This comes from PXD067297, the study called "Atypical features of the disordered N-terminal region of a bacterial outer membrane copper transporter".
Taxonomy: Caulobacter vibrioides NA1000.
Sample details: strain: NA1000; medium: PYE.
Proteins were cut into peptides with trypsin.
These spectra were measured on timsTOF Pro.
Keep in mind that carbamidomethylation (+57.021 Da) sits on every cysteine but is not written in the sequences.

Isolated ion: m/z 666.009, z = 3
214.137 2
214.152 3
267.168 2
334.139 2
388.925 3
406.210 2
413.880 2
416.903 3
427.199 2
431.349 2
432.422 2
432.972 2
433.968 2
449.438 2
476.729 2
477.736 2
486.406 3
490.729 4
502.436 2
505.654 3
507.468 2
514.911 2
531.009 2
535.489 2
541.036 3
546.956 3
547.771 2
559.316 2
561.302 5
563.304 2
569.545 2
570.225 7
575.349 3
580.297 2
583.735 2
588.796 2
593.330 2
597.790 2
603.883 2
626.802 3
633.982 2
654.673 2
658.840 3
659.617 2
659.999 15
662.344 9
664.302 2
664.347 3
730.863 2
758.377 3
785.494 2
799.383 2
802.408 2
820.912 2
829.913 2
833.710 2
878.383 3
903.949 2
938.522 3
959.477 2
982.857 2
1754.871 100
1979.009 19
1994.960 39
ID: QIPGYDHPDVVLTGVETR
Probability correct: 0.60
Lower-ranked matches: none close
Neutral mass: 1995.005 Da
Ion assignments: 1754.871 y16 | 659.999 prec-18^3+ | 662.344 y6 | 561.302 y5 | 214.152 a2 | 658.840 b12-18^2+ | 820.912 y15-17^2+ | 593.330 y11^2+